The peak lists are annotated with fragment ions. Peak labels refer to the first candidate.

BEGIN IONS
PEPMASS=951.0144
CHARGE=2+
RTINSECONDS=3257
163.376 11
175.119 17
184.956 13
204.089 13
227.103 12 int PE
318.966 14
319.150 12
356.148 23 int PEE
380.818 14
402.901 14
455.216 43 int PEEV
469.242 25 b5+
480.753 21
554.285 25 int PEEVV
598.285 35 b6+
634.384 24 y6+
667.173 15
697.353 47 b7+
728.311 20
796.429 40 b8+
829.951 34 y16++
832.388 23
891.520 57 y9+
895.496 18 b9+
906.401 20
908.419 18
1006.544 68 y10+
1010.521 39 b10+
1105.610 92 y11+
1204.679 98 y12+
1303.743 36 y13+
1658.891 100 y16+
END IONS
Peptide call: GGKPEEVVVDGSISSTVLK - very likely
Error: -0.6 ppm; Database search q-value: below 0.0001; Residues the ladder does not order: G1-K3, P4-E5, G11-I13, S14-K19

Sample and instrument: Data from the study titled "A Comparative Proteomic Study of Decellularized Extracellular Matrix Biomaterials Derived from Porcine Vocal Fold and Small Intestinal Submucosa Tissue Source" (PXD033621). Sample organism: Sus scrofa. Conditions of this sample: material: vocal fold; treatment: decellularized. Digestion was done with trypsin. Spectrometer: Orbitrap Fusion.